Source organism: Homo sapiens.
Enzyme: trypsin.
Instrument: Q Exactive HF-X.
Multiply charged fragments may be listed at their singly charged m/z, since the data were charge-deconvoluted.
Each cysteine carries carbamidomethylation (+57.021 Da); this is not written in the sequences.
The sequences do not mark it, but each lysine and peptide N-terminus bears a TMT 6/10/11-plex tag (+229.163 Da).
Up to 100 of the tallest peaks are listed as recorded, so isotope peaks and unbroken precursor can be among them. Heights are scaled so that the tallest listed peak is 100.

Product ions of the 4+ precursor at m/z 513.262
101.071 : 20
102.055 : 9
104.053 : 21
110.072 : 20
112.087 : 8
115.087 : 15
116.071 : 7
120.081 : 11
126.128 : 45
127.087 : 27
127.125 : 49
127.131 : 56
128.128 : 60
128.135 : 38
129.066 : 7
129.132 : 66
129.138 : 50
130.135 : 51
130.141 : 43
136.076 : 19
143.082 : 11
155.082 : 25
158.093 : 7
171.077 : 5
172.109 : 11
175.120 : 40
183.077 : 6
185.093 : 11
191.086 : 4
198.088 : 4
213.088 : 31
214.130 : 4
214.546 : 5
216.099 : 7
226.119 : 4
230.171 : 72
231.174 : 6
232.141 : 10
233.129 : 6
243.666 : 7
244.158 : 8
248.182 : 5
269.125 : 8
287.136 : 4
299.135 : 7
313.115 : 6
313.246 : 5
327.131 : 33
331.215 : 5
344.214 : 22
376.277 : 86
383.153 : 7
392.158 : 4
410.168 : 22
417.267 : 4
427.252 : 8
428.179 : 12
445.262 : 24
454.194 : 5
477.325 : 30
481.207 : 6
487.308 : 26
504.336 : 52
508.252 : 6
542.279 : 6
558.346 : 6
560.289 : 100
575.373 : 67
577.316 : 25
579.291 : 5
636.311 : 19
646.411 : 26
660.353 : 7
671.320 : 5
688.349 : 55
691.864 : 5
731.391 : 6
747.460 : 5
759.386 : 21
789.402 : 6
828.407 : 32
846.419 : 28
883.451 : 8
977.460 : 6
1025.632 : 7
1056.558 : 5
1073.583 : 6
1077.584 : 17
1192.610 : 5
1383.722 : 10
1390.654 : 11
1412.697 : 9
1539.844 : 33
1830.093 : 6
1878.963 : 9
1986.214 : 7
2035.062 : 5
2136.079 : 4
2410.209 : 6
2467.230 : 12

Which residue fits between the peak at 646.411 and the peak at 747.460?
The gap comes to 101.049. The residue that fits is threonine (T), residue mass 101.048.

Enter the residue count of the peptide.
Length: 15 residues.

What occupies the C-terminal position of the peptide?
Lysine (K)

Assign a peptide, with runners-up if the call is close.
NTDQASMPDNTAAQK
Assignment confidence: 99%
Other candidates: -

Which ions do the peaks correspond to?
560.289 b3, 376.277 y1, 230.171 whole tag, 575.373 y3, 129.132 tag reporter, 128.128 tag reporter, 127.131 tag reporter, 688.349 b4, 504.336 y2, 130.135 tag reporter, 129.138 tag reporter, 127.125 tag reporter, 126.128 tag reporter, 130.141 tag reporter, 128.135 tag reporter, 327.131 internal PDN, 828.407 b6-H2O, 213.088 internal PD, 846.419 b6, 646.411 y4, 487.308 y2-NH3, 445.262 b2, 344.214 b1, 104.053 imm M, 759.386 b5, 101.071 imm Q, 115.087 internal AA-CO, 428.179 internal PDNT, 185.093 internal PD-CO, 143.082 internal AA, 427.252 b2-H2O, 244.158 y2-NH3++, 269.125 internal QAS-H2O, 660.353 a4, 216.099 internal NT, 977.460 b7, 1073.583 y8, 542.279 b3-H2O, 231.174 whole tag 13C, 731.391 a5, 558.346 y3-NH3, 747.460 y5, 671.320 b4-NH3, 1056.558 y8-NH3, 287.136 internal QAS, 417.267 a2, 198.088 internal NT-H2O

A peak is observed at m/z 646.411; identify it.
Assignment for m/z 646.411: y4, i.e. the last 4 residues (AAQK), charge 1+.

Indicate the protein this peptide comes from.
Myosin-11 (MYH11, P35749), residues 366 to 380 (shared; other genes: 1).

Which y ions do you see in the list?
y1, y2, y3, y4, y5 and y8.

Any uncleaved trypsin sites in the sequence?
No missed sites.